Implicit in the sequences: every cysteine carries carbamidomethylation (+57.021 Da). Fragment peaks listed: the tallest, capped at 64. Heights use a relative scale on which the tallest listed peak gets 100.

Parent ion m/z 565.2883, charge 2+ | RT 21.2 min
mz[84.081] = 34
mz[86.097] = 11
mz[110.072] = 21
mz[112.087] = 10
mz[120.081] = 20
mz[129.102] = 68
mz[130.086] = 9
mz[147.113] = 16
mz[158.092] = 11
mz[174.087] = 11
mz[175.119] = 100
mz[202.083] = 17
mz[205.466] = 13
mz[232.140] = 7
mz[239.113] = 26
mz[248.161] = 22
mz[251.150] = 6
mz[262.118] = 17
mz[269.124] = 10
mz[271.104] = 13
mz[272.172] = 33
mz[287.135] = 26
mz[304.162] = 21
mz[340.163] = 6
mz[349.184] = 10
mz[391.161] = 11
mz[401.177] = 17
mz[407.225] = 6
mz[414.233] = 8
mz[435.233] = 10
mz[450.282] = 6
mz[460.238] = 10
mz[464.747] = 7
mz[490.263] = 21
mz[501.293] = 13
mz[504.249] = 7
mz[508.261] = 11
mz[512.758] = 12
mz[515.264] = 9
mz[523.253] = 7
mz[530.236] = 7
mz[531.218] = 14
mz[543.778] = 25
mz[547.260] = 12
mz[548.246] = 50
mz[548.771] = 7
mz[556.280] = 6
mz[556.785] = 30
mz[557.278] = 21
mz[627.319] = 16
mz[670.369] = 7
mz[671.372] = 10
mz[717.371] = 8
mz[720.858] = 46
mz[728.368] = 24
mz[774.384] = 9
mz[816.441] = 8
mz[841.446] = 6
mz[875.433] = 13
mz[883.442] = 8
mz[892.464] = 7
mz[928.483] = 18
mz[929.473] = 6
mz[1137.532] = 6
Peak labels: {"147.113": "y1", "248.161": "y2", "490.263": "y6", "627.319": "y7", "728.368": "y8", "841.446": "y9", "928.483": "y10", "464.747": "y10++", "508.261": "y11++", "202.083": "b2", "129.102": "y1-H2O", "130.086": "y1-NH3", "271.104": "b3-H2O", "340.163": "b7-H2O++", "174.087": "a2", "556.280": "precursor-H2O++", "287.135": "int AGGT", "84.081": "imm. K-NH3", "86.097": "imm. L/I", "110.072": "imm. H"}
Suggested sequence: NSSITHGAGGTK (prob. 99%)
Mods: none
Theoretical neutral mass: 1128.5523 Da
Error: +8.6 ppm
Backbone bonds with an ion: 8 of 11
Protein match: DENN domain-containing protein 2B (DENND2B, P78524)
Precursor neutral mass: 1128.562 Da

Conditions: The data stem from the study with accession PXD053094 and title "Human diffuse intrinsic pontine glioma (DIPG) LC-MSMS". In terms of species, the sample is from Homo sapiens. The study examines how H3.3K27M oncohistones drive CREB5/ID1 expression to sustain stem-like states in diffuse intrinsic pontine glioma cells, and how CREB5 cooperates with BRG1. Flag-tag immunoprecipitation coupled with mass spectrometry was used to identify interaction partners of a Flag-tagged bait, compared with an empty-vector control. The proteins had been digested by trypsin. Setup: Q Exactive HF, HCD.